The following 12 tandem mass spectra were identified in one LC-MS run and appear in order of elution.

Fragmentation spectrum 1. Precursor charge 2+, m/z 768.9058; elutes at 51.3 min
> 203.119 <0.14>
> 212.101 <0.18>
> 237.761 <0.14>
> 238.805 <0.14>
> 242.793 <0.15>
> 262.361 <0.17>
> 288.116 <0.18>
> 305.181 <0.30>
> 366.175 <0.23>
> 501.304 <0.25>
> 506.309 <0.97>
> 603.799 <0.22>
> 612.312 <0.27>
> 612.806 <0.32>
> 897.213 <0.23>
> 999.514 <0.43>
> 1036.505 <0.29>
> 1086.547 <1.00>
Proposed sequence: ITVHSGETPNPVSAK (prob. 0.90)
Chemical formula: C66H109N19O23 | Explained intensity: 52% | Order taken from the database: I1-V3, G6-N10, P11-V12, S13-K15
Identified fragments:
| m/z | ion |
|---|---|
| 1086.547 | y11 |
| 999.514 | y10 |
| 305.181 | y3 |
| 1036.505 | b10 |
| 612.312 | y12^2 |
| 501.304 | y5 |
| 603.799 | y12-NH3^2 |
| 212.101 | PN internal |

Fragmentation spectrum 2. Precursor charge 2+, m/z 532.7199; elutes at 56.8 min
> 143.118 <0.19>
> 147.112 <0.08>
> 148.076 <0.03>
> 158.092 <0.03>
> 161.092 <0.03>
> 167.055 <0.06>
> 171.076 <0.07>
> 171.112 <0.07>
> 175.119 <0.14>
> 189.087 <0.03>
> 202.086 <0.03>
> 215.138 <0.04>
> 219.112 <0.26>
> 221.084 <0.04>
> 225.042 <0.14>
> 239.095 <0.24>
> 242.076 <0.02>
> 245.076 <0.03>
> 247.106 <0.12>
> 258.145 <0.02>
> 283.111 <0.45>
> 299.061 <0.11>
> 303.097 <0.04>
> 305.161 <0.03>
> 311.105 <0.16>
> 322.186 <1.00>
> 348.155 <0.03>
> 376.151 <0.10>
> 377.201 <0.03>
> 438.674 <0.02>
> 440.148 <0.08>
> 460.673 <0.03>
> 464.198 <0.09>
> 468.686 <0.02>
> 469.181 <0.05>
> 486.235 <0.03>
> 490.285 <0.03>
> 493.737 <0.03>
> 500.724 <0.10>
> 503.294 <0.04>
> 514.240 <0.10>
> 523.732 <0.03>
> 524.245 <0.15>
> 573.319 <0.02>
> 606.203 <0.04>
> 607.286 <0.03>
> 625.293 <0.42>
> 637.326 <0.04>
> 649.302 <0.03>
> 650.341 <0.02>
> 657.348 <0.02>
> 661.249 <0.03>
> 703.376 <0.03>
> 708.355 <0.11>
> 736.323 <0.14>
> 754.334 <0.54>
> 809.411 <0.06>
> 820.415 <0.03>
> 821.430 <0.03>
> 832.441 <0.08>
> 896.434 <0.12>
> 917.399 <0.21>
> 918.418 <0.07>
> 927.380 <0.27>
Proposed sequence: M[Oxidation]YETSDFR (prob. 0.99)
Chemical formula: C45H65N11O17S | Explained intensity: 57% | Order taken from the database: S5-D6
Identified fragments:
| m/z | ion |
|---|---|
| 322.186 | y2 |
| 754.334 | y6 |
| 283.111 | a2 |
| 625.293 | y5 |
| 917.399 | y7 |
| 311.105 | b2 |
| 524.245 | y4 |
| 736.323 | y6-H2O |
| 175.119 | y1 |
| 247.106 | b2-CH4SO |
| 376.151 | b3-CH4SO |
| 500.724 | precursor-CH4SO^2 |
| 440.148 | b3 |
| 171.076 | TS-H2O internal |
| 189.087 | TS internal |
| 161.092 | TS-CO internal |
| 158.092 | y1-NH3 |
| 305.161 | y2-NH3 |
| 607.286 | y5-H2O |

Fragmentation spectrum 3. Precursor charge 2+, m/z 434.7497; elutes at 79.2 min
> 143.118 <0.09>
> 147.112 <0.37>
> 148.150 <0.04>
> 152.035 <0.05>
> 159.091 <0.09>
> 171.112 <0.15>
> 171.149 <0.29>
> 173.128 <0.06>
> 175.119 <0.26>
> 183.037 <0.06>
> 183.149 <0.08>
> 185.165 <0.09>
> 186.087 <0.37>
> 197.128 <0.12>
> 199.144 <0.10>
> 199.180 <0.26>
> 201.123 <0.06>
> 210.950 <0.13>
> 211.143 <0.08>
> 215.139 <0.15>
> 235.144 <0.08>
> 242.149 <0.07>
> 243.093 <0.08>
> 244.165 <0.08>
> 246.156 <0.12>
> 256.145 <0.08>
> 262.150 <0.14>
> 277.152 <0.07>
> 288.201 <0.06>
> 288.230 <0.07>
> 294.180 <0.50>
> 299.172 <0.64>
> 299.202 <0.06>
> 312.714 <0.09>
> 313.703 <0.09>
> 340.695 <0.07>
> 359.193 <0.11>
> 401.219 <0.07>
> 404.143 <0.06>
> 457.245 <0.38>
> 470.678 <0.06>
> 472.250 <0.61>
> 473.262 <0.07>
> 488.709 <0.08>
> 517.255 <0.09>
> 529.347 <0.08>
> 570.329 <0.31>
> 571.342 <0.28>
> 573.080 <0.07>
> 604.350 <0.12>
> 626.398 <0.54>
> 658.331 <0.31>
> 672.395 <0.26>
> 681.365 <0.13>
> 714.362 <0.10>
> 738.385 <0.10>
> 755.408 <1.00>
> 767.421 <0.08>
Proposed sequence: LGQIYFK (prob. 0.99)
Chemical formula: C43H65N9O10 | Explained intensity: 37% | Order taken from the database: none
Identified fragments:
| m/z | ion |
|---|---|
| 755.408 | y6 |
| 299.172 | b3 |
| 294.180 | y2 |
| 457.245 | y3 |
| 147.112 | y1 |
| 570.329 | y4 |
| 171.112 | b2 |
| 681.365 | y5-NH3 |
| 738.385 | y6-NH3 |
| 143.118 | a2 |
| 277.152 | y2-NH3 |

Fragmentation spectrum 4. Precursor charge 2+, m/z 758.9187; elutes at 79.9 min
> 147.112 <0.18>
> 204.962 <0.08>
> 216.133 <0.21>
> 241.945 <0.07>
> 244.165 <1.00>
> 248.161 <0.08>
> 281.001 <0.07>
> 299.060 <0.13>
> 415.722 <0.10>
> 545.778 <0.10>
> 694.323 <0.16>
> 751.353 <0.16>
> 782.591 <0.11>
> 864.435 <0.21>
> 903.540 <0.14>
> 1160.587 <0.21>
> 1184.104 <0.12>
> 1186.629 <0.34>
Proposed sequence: YDVHVHLPAGAIPK (prob. 0.90)
Chemical formula: C71H109N19O18 | Explained intensity: 55% | Order taken from the database: Y1-V5, P8-A11
Identified fragments:
| m/z | ion |
|---|---|
| 244.165 | y2 |
| 864.435 | b7 |
| 1160.587 | b11 |
| 147.112 | y1 |
| 751.353 | b6 |
| 903.540 | y9 |

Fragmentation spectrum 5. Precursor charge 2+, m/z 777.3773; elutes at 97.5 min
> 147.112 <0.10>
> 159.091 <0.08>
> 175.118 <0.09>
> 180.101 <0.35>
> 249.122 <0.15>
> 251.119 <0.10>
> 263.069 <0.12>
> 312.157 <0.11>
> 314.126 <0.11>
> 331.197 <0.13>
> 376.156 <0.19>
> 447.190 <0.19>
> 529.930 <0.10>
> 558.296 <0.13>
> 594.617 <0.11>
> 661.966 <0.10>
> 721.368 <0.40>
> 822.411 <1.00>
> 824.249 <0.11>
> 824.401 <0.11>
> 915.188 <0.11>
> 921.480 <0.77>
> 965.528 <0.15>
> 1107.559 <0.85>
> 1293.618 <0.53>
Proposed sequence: LM[Oxidation]DAWVTYSPAQR (prob. 0.99)
Chemical formula: C69H104N18O21S | Explained intensity: 72% | Order taken from the database: L1-M2, S9-Q12
Identified fragments:
| m/z | ion |
|---|---|
| 822.411 | y7 |
| 1107.559 | y9 |
| 921.480 | y8 |
| 1293.618 | y11 |
| 721.368 | y6 |
| 376.156 | b3 |
| 447.190 | b4 |
| 558.296 | y5 |
| 263.069 | M[Oxidation]D internal |
| 312.157 | b3-CH4SO |
| 175.118 | y1 |
| 159.091 | imm W |

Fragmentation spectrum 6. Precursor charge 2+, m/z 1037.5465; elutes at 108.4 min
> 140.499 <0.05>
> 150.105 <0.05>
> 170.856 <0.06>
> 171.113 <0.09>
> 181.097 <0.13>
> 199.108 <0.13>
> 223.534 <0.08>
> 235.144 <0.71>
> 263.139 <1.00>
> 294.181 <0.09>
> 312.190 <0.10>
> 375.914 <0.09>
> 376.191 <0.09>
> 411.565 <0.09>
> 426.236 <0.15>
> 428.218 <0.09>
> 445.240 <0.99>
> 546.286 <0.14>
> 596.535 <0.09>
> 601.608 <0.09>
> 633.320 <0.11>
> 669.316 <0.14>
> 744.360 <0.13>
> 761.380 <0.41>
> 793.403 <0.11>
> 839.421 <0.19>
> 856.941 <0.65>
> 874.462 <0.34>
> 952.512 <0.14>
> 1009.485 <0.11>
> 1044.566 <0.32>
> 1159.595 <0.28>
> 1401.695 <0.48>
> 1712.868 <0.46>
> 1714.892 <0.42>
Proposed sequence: VYVPTLNQDGIIQSTPNSK (prob. 0.99)
Chemical formula: C91H148N24O31 | Explained intensity: 78% | Order taken from the database: V1-Y2, P4-L6, N7-Q8, G10-I11, P16-K19
Identified fragments:
| m/z | ion |
|---|---|
| 263.139 | b2 |
| 445.240 | y4 |
| 235.144 | a2 |
| 856.941 | y16^2 |
| 1401.695 | y13 |
| 1712.868 | y16 |
| 761.380 | y7 |
| 874.462 | y8 |
| 1044.566 | y10 |
| 1159.595 | y11 |
| 426.236 | PTLN internal |
| 546.286 | y5 |
| 669.316 | PTLNQD internal |
| 199.108 | PT internal |
| 181.097 | PT-H2O internal |
| 633.320 | y6 |
| 312.190 | PTL internal |
| 294.181 | PTL-H2O internal |
| 171.113 | GI internal |

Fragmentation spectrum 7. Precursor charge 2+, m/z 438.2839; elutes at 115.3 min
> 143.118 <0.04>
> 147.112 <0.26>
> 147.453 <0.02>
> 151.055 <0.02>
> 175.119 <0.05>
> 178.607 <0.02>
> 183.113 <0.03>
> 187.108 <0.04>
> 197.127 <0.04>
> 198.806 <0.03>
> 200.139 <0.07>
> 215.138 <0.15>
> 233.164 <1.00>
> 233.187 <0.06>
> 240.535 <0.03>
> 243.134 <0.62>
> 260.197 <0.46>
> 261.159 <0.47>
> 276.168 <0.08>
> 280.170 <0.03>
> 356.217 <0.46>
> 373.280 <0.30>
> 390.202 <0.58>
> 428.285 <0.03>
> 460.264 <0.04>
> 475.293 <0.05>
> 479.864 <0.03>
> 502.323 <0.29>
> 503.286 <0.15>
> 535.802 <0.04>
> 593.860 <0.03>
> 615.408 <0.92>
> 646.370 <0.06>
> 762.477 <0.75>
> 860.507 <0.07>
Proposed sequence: IFIEILK (prob. 0.99)
Chemical formula: C44H74N8O10 | Explained intensity: 88% | Order taken from the database: none
Identified fragments:
| m/z | ion |
|---|---|
| 233.164 | a2 |
| 615.408 | y5 |
| 762.477 | y6 |
| 243.134 | IE internal |
| 390.202 | FIE internal |
| 261.159 | b2 |
| 356.217 | IEI internal |
| 260.197 | y2 |
| 373.280 | y3 |
| 502.323 | y4 |
| 147.112 | y1 |
| 215.138 | IE-CO internal |
| 503.286 | b4 |
| 475.293 | a4 |

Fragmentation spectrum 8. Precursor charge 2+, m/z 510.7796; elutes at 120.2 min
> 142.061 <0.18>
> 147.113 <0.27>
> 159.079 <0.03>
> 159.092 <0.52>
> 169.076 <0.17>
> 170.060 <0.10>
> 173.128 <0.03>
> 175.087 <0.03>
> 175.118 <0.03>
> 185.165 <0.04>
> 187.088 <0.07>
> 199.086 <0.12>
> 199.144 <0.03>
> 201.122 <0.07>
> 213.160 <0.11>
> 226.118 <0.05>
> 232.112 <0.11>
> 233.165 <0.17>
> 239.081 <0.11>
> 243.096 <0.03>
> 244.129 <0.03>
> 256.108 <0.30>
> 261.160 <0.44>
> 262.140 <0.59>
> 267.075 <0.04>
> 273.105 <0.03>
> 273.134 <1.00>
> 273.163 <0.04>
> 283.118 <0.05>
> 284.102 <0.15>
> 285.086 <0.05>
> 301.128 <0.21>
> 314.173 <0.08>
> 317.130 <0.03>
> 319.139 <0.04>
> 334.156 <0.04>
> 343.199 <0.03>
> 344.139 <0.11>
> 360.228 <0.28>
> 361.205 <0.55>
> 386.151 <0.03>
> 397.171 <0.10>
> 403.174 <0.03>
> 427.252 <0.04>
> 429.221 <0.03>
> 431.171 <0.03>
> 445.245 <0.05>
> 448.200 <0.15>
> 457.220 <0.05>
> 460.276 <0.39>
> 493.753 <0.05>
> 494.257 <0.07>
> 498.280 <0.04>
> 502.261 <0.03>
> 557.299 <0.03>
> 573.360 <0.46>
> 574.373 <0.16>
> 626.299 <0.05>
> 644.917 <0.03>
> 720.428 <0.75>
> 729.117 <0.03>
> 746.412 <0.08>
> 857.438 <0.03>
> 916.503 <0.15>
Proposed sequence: NWFLVVDK (prob. 0.99)
Chemical formula: C50H73N11O12 | Explained intensity: 71% | Order taken from the database: N1-W2
Identified fragments:
| m/z | ion |
|---|---|
| 273.134 | a2 |
| 720.428 | y6 |
| 262.140 | y2 |
| 361.205 | y3 |
| 159.092 | imm W |
| 573.360 | y5 |
| 261.160 | FL internal |
| 460.276 | y4 |
| 360.228 | FLV internal |
| 147.113 | y1 |
| 301.128 | b2 |
| 233.165 | FL-CO internal |
| 448.200 | b3 |
| 284.102 | b2-NH3 |
| 213.160 | LV internal |
| 314.173 | VVD internal |
| 283.118 | b2-H2O |
| 445.245 | y7-NH3^2 |
| 427.252 | LVVD internal |
| 185.165 | LV-CO internal |
| 334.156 | WF internal |
| 199.144 | VV internal |
| 244.129 | y2-H2O |
| 502.261 | precursor-NH3^2 |
| 431.171 | b3-NH3 |
| 343.199 | y3-H2O |

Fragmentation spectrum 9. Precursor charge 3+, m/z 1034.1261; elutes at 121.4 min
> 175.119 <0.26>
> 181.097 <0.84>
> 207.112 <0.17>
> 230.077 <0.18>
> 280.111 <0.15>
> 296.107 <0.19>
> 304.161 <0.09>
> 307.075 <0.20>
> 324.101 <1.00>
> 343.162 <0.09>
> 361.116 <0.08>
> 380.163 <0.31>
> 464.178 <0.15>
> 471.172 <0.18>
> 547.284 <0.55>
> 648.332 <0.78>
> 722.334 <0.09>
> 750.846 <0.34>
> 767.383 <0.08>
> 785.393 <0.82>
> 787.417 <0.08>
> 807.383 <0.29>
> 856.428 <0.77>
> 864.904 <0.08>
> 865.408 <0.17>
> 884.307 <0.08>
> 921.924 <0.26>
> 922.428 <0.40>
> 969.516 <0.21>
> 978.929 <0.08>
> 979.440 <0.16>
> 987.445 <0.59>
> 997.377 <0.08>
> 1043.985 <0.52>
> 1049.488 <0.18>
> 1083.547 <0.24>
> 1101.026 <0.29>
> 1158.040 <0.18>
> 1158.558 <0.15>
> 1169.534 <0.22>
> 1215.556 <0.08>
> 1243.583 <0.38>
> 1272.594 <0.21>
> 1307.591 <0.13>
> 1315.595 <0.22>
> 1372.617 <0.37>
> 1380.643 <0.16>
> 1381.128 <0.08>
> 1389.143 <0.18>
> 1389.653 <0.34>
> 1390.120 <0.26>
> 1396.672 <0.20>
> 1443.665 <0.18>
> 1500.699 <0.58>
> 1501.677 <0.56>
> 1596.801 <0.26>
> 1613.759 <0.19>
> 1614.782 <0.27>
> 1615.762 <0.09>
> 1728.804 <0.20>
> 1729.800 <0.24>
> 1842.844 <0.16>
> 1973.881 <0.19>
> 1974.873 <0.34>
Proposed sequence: YC[Carbamidomethyl]FSNDNLLMNDLGAEC[Carbamidomethyl]NLAHTGSVER (prob. 0.99)
Chemical formula: C128H198N38O46S3 | Explained intensity: 70% | Order taken from the database: Y1-C2, S4-L8, G23-V25
Identified fragments:
| m/z | ion |
|---|---|
| 324.101 | b2 |
| 785.393 | y7 |
| 648.332 | y6 |
| 856.428 | y8 |
| 987.445 | y18^2 |
| 1500.699 | y14 |
| 547.284 | y5 |
| 1043.985 | y19^2 |
| 922.428 | y17^2 isotope |
| 1243.583 | y11 |
| 1372.617 | y12 |
| 750.846 | y14^2 |
| 1389.653 | y25^2 isotope |
| 1974.873 | y18 isotope |
| 807.383 | y15^2 |
| 921.924 | y17^2 |
| 175.119 | y1 |
| 1390.120 | b25-H2O^2 |
| 1083.547 | y10 |
| 1729.800 | y16 isotope |
| 1315.595 | y24^2 |
| 969.516 | y9 |
| 1728.804 | y16 |
| 1613.759 | y15 |
| 1973.881 | y18 |
| 296.107 | a2 |
| 230.077 | ND internal |
| 471.172 | b3 |
| 1389.143 | y25^2 |
| 1443.665 | y13 |
| 1842.844 | y17 |
| 464.178 | FSND internal |
| 722.334 | y13^2 |
| 343.162 | DNL internal |
| 304.161 | y2 |
| 361.116 | MND internal |
| 997.377 | b8-NH3 |
| 864.904 | y16^2 |
| 767.383 | y7-H2O |
| 978.929 | y18-NH3^2 |

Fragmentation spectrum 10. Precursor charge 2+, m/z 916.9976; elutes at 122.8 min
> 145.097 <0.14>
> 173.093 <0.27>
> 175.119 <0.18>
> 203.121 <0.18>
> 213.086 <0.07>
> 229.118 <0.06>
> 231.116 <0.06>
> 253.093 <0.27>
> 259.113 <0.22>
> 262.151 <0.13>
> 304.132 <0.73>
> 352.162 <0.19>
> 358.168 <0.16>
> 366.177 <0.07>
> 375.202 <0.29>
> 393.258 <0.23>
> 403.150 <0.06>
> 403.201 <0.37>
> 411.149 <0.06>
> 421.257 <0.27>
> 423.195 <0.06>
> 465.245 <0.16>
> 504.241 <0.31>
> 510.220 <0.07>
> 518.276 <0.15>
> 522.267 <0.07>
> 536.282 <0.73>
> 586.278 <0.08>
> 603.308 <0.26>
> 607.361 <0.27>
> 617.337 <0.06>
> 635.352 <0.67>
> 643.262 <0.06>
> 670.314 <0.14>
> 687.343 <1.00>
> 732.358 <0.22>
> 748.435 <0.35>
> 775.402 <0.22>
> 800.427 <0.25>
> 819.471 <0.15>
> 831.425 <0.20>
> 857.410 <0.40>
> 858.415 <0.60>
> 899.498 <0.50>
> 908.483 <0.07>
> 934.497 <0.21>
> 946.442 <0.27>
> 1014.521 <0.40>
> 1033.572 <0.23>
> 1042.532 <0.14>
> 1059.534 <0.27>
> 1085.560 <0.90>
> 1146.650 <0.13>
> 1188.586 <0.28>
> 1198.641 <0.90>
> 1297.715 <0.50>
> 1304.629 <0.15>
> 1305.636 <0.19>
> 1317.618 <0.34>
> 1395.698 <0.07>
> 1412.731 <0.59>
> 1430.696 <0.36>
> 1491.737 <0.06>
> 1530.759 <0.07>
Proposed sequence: LGIHDVIADVIPAQESR (prob. 0.99)
Chemical formula: C80H133N23O26 | Explained intensity: 57% | Order taken from the database: L1-I3, P12-E15
Identified fragments:
| m/z | ion |
|---|---|
| 687.343 | y6 |
| 1085.560 | y10 |
| 1198.641 | y11 |
| 536.282 | b5 |
| 635.352 | b6 |
| 1412.731 | y13 |
| 1297.715 | y12 |
| 899.498 | y8 |
| 1014.521 | y9 |
| 748.435 | b7 |
| 253.093 | HD internal |
| 421.257 | b4 |
| 607.361 | a6 |
| 800.427 | y7 |
| 1033.572 | b10 |
| 775.402 | y14^2 |
| 934.497 | b9 |
| 352.162 | HDV internal |
| 175.119 | y1 |
| 465.245 | IHDV internal |
| 819.471 | b8 |
| 518.276 | b5-H2O |
| 670.314 | y6-NH3 |
| 1146.650 | b11 |
| 262.151 | y2 |
| 908.483 | precursor-NH3^2 |
| 366.177 | IHD internal |
| 617.337 | b6-H2O |
| 423.195 | GIHD internal |
Looks chimeric with: TAMVIEELDVEVENNK/2 at m/z 916.95, with b2 173.093, b3 304.132, b4 403.201, y4 504.241, y5 603.308, y7 831.425, y8 946.442, y9 1059.534, y11 1317.618, y12 1430.696

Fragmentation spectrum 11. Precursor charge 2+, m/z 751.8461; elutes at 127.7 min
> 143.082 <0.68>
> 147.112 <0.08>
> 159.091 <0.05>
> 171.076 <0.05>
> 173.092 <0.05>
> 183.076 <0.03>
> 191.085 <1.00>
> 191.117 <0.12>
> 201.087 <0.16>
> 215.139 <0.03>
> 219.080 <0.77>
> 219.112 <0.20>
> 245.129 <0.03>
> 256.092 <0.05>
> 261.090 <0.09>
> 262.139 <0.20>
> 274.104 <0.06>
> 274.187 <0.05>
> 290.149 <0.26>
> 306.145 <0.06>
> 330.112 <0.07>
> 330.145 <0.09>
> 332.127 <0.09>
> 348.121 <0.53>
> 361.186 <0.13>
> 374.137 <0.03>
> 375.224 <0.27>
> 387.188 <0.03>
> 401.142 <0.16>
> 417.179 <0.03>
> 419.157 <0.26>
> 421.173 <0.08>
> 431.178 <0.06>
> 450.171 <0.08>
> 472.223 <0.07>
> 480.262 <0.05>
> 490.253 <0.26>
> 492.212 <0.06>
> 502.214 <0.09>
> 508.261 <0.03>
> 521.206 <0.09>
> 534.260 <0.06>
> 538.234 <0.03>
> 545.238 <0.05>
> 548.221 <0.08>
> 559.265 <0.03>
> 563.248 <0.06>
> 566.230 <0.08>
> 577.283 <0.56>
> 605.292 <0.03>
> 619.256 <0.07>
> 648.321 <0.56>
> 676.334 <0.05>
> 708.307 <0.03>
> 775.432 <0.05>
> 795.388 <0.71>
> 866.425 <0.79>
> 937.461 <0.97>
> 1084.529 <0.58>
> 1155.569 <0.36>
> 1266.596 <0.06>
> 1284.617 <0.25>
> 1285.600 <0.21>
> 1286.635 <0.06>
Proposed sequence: SMEAFAAFASDLDK (prob. 0.99)
Chemical formula: C66H99N15O23S | Explained intensity: 88% | Order taken from the database: S1-M2
Identified fragments:
| m/z | ion |
|---|---|
| 191.085 | a2 |
| 937.461 | y9 |
| 866.425 | y8 |
| 219.080 | b2 |
| 795.388 | y7 |
| 143.082 | AA internal |
| 1084.529 | y10 |
| 577.283 | y5 |
| 648.321 | y6 |
| 348.121 | b3 |
| 1155.569 | y11 |
| 375.224 | y3 |
| 490.253 | y4 |
| 290.149 | AFA internal |
| 419.157 | b4 |
| 1284.617 | y12 |
| 219.112 | AF internal |
| 262.139 | y2 |
| 201.087 | EA internal |
| 361.186 | AFAA internal |
| 191.117 | AF-CO internal |
| 332.127 | MEA internal |
| 261.090 | ME internal |
| 421.173 | FASD internal |
| 147.112 | y1 |
| 548.221 | b5-H2O |
| 566.230 | b5 |
| 619.256 | b6-H2O |
| 330.112 | b3-H2O |
| 534.260 | y10-NH3^2 |
| 1266.596 | y12-H2O |
| 431.178 | SDLD internal |
| 306.145 | FAS internal |
| 274.104 | ASD internal |
| 173.092 | EA-CO internal |
| 256.092 | ASD-H2O internal |
| 559.265 | y5-H2O |
| 387.188 | ASDL internal |
| 708.307 | b7 |
| 183.076 | EA-H2O internal |
| 538.234 | a5 |

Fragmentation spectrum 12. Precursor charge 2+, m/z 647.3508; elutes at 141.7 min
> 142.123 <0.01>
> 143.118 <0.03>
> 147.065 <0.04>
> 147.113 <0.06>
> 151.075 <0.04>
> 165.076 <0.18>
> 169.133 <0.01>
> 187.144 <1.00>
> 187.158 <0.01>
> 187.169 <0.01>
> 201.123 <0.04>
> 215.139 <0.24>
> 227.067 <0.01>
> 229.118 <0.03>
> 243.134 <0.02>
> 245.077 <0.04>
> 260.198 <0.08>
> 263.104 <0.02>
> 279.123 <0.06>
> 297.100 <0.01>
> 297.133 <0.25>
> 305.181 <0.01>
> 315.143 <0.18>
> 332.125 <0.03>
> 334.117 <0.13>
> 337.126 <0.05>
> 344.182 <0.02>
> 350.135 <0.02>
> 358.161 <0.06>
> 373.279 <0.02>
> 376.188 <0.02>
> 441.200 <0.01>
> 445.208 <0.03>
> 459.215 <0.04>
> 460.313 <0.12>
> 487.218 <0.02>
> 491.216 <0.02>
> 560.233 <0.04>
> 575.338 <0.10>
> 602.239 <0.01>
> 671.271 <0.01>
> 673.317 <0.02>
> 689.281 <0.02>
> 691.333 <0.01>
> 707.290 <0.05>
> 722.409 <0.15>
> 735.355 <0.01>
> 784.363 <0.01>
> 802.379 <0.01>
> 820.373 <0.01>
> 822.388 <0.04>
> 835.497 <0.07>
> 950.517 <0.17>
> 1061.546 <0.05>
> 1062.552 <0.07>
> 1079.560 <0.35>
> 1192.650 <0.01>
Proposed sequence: TLEDLFDSILK (prob. 0.99)
Chemical formula: C59H96N12O20 | Explained intensity: 68% | Order taken from the database: none
Identified fragments:
| m/z | ion |
|---|---|
| 187.144 | a2 |
| 1079.560 | y9 |
| 215.139 | b2 |
| 950.517 | y8 |
| 722.409 | y6 |
| 460.313 | y4 |
| 575.338 | y5 |
| 260.198 | y2 |
| 835.497 | y7 |
| 1062.552 | y9-NH3 |
| 147.113 | y1 |
| 358.161 | LED internal |
| 1061.546 | y9-H2O |
| 459.215 | b4 |
| 245.077 | ED internal |
| 201.123 | SI internal |
| 332.125 | FDS-H2O internal |
| 229.118 | DL internal |
| 376.188 | DLF internal |
| 491.216 | DLFD internal |
| 344.182 | b3 |
| 350.135 | FDS internal |
| 373.279 | y3 |
| 263.104 | FD internal |
| 243.134 | LE internal |
| 441.200 | b4-H2O |
| 1192.650 | y10 |
| 227.067 | ED-H2O internal |

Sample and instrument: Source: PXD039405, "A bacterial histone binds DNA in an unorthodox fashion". Cleavage enzyme: trypsin. Dissociation method: HCD.